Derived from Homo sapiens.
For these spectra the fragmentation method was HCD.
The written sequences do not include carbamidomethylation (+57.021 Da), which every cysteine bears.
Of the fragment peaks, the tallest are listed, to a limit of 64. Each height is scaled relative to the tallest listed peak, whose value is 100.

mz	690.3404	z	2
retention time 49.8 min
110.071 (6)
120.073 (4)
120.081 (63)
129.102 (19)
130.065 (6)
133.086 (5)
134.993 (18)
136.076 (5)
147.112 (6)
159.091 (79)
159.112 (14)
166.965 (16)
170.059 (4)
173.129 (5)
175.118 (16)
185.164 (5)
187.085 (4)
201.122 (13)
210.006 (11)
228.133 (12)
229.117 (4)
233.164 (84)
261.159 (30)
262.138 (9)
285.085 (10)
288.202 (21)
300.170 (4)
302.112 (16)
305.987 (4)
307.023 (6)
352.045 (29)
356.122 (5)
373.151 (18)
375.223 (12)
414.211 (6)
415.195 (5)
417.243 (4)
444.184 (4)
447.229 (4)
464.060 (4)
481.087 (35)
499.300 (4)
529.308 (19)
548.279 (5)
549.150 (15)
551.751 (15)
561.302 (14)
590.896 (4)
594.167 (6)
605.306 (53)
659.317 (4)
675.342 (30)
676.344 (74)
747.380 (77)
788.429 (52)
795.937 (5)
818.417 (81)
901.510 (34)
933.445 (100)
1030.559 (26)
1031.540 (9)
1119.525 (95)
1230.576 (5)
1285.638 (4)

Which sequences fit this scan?
FLWDAAAGMELR, very strong, 99%

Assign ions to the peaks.
Imm-F = 120.081, Imm-W = 159.091, y1 = 175.118, a2 = 233.164, b2 = 261.159, y2 = 288.202, internal LW = 300.170, internal WD = 302.112, internal WDA = 373.151, internal LWD = 415.195, y3 = 417.243, internal WDAA = 444.184, y4 = 548.279, y10-NH3++ = 551.751, y5 = 605.306, y6-NH3 = 659.317, y6 = 676.344, y7 = 747.380, y8 = 818.417, y9 = 933.445, y10 = 1119.525

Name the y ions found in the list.
y1, y2, y3, y4, y5, y6, y7, y8, y9 and y10.